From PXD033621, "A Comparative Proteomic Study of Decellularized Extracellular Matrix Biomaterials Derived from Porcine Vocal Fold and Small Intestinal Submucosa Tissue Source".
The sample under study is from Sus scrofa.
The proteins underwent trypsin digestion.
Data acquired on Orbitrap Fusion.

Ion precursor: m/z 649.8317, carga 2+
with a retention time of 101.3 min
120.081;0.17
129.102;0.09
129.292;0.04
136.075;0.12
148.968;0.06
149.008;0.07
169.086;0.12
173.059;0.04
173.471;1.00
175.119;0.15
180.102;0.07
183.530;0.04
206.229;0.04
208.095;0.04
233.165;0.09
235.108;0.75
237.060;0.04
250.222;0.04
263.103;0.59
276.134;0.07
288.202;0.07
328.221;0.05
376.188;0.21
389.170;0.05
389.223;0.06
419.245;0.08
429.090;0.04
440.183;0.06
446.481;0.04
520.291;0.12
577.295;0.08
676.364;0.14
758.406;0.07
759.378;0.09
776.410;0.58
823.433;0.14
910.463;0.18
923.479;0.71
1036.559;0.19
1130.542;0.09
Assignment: DFLFQQTMLR
How sure: 99%
Modifications: none
Formula: C59H91N15O16S
Monoisotopic mass: 1297.6489 Da
Precursor mass error: -0.0 ppm
Intensity explained: 58%
Backbone bonds with an ion: 7 of 9
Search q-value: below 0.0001
Species: Sus scrofa
Measured neutral mass: 1297.649 Da
Marked peaks:
120.081;0.17 (imm F)
129.102;0.09 (unassigned)
129.292;0.04 (unassigned)
136.075;0.12 (unassigned)
148.968;0.06 (unassigned)
149.008;0.07 (unassigned)
169.086;0.12 (unassigned)
173.059;0.04 (unassigned)
173.471;1.00 (unassigned)
175.119;0.15 (y1)
180.102;0.07 (unassigned)
183.530;0.04 (unassigned)
206.229;0.04 (unassigned)
208.095;0.04 (unassigned)
233.165;0.09 (unassigned)
235.108;0.75 (a2)
237.060;0.04 (unassigned)
250.222;0.04 (unassigned)
263.103;0.59 (b2)
276.134;0.07 (internal FQ)
288.202;0.07 (y2)
328.221;0.05 (unassigned)
376.188;0.21 (b3)
389.170;0.05 (unassigned)
389.223;0.06 (unassigned)
419.245;0.08 (y3)
429.090;0.04 (unassigned)
440.183;0.06 (unassigned)
446.481;0.04 (unassigned)
520.291;0.12 (y4)
577.295;0.08 (unassigned)
676.364;0.14 (unassigned)
758.406;0.07 (y6-H2O)
759.378;0.09 (y6-NH3)
776.410;0.58 (y6)
823.433;0.14 (unassigned)
910.463;0.18 (unassigned)
923.479;0.71 (y7)
1036.559;0.19 (y8)
1130.542;0.09 (unassigned)